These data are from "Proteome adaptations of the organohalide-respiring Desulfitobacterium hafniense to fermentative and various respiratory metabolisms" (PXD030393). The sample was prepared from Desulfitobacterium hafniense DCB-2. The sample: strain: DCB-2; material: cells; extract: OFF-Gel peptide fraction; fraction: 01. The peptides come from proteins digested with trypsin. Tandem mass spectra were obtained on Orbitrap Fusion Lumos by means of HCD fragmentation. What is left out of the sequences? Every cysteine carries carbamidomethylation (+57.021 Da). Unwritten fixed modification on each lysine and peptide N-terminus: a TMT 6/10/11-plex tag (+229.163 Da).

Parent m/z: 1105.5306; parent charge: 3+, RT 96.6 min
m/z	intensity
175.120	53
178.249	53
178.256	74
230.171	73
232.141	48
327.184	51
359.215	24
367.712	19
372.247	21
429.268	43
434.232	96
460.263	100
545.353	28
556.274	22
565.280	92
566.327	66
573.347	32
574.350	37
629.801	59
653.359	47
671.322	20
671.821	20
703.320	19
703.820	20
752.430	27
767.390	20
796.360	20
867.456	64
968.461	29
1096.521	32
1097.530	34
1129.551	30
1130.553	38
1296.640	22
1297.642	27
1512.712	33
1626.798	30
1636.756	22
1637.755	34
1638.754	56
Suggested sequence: AAGHSVDFDEM[+15.9949]ANVLSESIQSNCYIVGR, confident
Elemental formula: C137[13C]4H221N38[15N]O49S2
Calculated mass: 3313.5546 Da
Bonds covered: 16 of 27
Source protein: Global transcriptional regulator CodY (codY, B8FRG7)
Position in protein: 18-45
Protein's organism: Desulfitobacterium hafniense
Precursor neutral mass: 3313.570 Da
Stretches of unproven order: A1-A2, F8-D9, A12-L15, S16-E17, S18-I19, S21-N22, C23-V26
Peak identities:
y1 +R	175.12
y2 +G	232.14
y6	767.39
y8 +SN	968.46
y9 +Q	1096.52
y11 +SI	1296.64
y13 +SE	1512.71
b2 +AA	372.25
b3 +G	429.27
b4 +H	566.33
b5 +S	653.36
b5^2+	327.18
b6 +V	752.43
b7 +D	867.46
b7^2+	434.23
b9 +FD	1129.55
b9^2+	565.28
b10^2+ +E	629.80
b11^2+ +M[+15.9949]	703.32
b6-18^2+	367.71
b9-18^2+	556.27
cleaved tag	230.17
b11^2+ isotope	703.82
y9 isotope	1097.53
b9 isotope	1130.55
y11 isotope	1297.64